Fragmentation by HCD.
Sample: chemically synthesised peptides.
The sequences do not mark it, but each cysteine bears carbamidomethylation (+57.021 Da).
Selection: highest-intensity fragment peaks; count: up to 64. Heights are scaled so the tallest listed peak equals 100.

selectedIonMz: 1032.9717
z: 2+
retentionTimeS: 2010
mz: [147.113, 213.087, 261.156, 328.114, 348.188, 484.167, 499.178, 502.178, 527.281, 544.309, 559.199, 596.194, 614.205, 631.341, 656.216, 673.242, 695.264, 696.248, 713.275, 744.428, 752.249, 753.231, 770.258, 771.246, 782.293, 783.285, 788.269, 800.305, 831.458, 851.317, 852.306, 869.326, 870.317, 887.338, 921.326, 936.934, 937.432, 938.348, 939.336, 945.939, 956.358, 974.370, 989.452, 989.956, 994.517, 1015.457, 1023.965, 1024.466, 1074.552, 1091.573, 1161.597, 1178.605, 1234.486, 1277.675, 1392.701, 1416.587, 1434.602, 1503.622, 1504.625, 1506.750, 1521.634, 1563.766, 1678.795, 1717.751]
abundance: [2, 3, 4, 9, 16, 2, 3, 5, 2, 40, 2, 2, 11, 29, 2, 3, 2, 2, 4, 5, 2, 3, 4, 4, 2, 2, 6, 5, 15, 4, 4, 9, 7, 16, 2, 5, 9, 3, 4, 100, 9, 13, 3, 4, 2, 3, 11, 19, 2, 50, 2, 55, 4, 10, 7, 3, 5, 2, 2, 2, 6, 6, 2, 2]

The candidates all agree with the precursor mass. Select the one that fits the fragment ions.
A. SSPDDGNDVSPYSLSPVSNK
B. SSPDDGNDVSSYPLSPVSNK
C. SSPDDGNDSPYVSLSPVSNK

A

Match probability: 0.99
Annotation: 945.939 -> y18^2+ | 1178.605 -> y11 | 1091.573 -> y10 | 544.309 -> y5 | 631.341 -> y6 | 1024.466 -> precursor-NH3^2+ | 887.338 -> b9 | 348.188 -> y3 | 831.458 -> y8 | 974.370 -> b10 | 1023.965 -> precursor-H2O^2+ | 614.205 -> int(PDDGND) | 1277.675 -> y12 | 869.326 -> b9-H2O | 937.432 -> y18-NH3^2+ | 328.114 -> int(PDD) | 956.358 -> b10-H2O | 870.317 -> b9-NH3 | 1392.701 -> y13 | 1563.766 -> y15 | 788.269 -> b8 | 1521.634 -> b15 | 936.934 -> y18-H2O^2+ | 744.428 -> y7 | 502.178 -> b5 | 1434.602 -> b14 | 261.156 -> y2 | 771.246 -> b8-NH3 | 770.258 -> b8-H2O | 1234.486 -> b12 | 989.956 -> y19^2+ isotope | 213.087 -> int(PD) | 499.178 -> int(PDDGN) | 673.242 -> b7 | 1416.587 -> b14-H2O | 989.452 -> y19^2+ | 1504.625 -> b15-H2O isotope | 1503.622 -> b15-H2O | 527.281 -> y5-NH3 | 147.113 -> y1 | 1506.750 -> y14 | 1717.751 -> b17 | 1074.552 -> y10-NH3 | 656.216 -> b7-NH3 | 484.167 -> b5-H2O | 994.517 -> y9 | 1678.795 -> y16 | 559.199 -> b6